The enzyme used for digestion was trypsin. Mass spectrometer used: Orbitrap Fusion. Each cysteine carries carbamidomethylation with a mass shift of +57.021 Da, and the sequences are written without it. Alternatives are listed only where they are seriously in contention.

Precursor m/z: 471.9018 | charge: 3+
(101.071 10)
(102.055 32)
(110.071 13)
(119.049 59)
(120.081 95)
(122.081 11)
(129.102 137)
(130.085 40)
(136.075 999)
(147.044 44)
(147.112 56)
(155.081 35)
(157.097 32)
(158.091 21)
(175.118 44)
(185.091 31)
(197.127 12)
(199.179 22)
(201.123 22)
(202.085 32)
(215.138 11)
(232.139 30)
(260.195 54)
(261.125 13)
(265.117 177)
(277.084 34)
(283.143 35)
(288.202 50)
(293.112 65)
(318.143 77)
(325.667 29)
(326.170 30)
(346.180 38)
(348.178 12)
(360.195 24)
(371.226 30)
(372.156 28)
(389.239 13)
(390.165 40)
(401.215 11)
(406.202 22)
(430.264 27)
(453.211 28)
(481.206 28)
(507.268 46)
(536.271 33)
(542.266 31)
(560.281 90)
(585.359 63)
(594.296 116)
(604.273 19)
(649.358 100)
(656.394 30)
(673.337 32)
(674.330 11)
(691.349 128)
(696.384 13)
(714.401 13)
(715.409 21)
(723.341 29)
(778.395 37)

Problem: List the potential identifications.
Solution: GGKPGYYPSFQGR (prob. 0.99)

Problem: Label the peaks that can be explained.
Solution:
- 101.071: Imm-Q
- 120.081: Imm-F
- 136.075: Imm-Y
- 155.081: internal PG
- 157.097: internal PS-CO
- 158.091: y1-NH3+
- 175.118: y1+
- 185.091: internal PS
- 232.139: y2+
- 318.143: internal PGY
- 346.180: y6++
- 360.195: y3+
- 481.206: internal PGYY
- 507.268: y4+
- 542.266: b6-H2O+
- 560.281: b6+
- 594.296: y5+
- 673.337: y6-H2O+
- 674.330: y6-NH3+
- 691.349: y6+
- 723.341: b7+